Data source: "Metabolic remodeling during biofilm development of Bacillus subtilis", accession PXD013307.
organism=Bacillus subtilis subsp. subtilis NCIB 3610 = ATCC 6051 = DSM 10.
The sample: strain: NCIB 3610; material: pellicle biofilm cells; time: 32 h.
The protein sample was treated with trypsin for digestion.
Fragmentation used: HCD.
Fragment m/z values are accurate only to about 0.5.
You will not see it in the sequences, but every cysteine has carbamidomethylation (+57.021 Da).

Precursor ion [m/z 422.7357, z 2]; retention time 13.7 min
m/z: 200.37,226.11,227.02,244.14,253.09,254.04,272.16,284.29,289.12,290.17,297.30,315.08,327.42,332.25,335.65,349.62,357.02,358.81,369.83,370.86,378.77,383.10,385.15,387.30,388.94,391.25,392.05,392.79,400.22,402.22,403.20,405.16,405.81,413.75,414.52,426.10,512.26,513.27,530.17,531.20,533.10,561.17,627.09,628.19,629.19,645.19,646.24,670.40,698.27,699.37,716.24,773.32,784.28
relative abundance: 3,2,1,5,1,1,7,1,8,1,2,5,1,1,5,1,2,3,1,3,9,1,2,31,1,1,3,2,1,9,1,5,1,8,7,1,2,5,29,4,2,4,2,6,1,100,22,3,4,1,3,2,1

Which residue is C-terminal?
Residue: arginine (R).

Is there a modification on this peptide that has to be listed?
No, none.

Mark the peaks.
289.12 [y2 +NR], 402.22 [y3 +I], 530.17 [y4 +Q], 645.19 [y5 +D], 387.30 [y6^2 +K], 315.08 [b3 +AKD], 670.40 [b6 +QIN], 272.16 [y2-NH3], 513.27 [y4-NH3], 628.19 [y5-NH3], 297.30 [b3-H2O], 413.75 [precursor-H2O^2], 403.20 [y3 iso1], 531.20 [y4 iso1], 629.19 [y5-NH3 iso1], 646.24 [y5 iso1]

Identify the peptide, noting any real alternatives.
* AKDQINR (confidence 99%)

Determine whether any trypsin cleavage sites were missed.
1, C-terminal to K2.